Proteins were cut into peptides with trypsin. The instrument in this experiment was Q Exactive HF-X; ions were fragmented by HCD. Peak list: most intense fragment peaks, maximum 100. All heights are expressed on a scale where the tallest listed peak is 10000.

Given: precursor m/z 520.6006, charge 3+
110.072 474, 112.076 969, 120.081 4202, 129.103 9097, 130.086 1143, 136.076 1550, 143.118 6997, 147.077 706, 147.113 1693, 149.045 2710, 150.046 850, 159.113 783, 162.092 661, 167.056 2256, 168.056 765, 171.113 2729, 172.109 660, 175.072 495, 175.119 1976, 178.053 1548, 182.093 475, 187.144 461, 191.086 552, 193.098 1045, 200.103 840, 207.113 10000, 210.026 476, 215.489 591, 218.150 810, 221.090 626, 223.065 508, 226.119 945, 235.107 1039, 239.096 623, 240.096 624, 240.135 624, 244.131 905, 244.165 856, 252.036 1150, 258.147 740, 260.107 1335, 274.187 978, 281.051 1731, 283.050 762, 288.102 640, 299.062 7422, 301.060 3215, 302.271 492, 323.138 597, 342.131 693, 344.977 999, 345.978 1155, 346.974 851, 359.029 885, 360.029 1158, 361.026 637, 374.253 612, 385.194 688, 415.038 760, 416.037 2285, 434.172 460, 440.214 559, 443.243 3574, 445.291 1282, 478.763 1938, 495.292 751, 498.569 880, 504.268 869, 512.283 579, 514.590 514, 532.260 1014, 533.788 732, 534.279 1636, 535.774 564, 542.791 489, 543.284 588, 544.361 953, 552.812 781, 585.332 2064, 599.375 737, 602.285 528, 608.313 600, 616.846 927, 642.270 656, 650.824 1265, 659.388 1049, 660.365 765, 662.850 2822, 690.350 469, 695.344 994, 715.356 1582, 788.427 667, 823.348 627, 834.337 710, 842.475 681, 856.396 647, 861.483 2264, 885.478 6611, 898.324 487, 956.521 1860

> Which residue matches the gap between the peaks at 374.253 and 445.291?
The residue mass of alanine (A) is 71.037, which matches the gap of 71.038.

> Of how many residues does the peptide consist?
The peptide is 15 residues long.

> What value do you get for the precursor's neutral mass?
In daltons, 1558.780, from (m/z − 1.00728) × 3.

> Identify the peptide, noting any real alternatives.
GLSSMQAPEDVAAKR
Certainty: 0.99

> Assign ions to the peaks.
a2 143.12; b2 171.11; y1 175.12; b3-18 240.14; b3 258.15; internal PED 342.13; y3 374.25; internal SSMQ 434.17; y8^2+ 443.24; y4 445.29; y9^2+ 478.76; p-18^3+ 514.59; y10-18^2+ 533.79; y10-17^2+ 534.28; y10^2+ 542.79; y5 544.36; y11^2+ 608.31; y6 659.39; y13^2+ 695.34; y7 788.43; y8 885.48; y9 956.52

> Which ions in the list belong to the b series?
b2 and b3.

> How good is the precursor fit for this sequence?
The m/z should be 520.5997 in theory, so the error is +1.7 ppm.

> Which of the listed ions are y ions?
y1, y3, y4, y5, y6, y7, y8, y9, y10, y11 and y13.